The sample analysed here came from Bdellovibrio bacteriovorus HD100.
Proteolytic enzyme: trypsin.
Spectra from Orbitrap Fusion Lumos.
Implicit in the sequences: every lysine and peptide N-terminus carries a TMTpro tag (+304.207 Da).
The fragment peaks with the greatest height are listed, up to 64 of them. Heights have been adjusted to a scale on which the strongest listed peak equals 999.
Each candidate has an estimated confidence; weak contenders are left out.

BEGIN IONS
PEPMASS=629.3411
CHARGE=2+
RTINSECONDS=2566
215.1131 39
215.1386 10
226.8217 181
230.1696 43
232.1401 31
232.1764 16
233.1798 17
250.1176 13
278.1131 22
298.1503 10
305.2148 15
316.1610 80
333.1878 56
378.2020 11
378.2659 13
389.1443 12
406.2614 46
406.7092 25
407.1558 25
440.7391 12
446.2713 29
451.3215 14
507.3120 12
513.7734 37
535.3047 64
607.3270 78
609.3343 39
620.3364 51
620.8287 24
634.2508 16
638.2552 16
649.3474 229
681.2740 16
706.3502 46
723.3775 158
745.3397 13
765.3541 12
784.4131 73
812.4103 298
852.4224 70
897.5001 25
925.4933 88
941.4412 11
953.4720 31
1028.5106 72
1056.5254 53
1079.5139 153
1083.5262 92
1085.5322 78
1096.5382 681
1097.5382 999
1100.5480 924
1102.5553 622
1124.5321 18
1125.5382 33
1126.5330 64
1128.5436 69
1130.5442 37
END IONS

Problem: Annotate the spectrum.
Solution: y2 at 232.1401, y3 at 333.1878, y4 at 446.2713, y5 at 609.3343, y6 at 723.3775, y7 at 852.4224, b1 at 406.2614, b2 at 535.3047, b3 at 649.3474, b4 at 812.4103, b5 at 925.4933, y2-NH3 at 215.1131, y3-NH3 at 316.1610, y6-NH3 at 706.3502, a1 at 378.2659, a2 at 507.3120, a4 at 784.4131, a5 at 897.5001, precursor-H2O^2+ at 620.3364, precursor-NH3^2+ at 620.8287, int(YIT) at 378.2020, int(ENY-H2O) at 389.1443, int(ENY) at 407.1558, intact tag at 305.2148

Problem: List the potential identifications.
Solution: TENYITGR [high, 99%]

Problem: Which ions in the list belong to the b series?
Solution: b1, b2, b3, b4 and b5.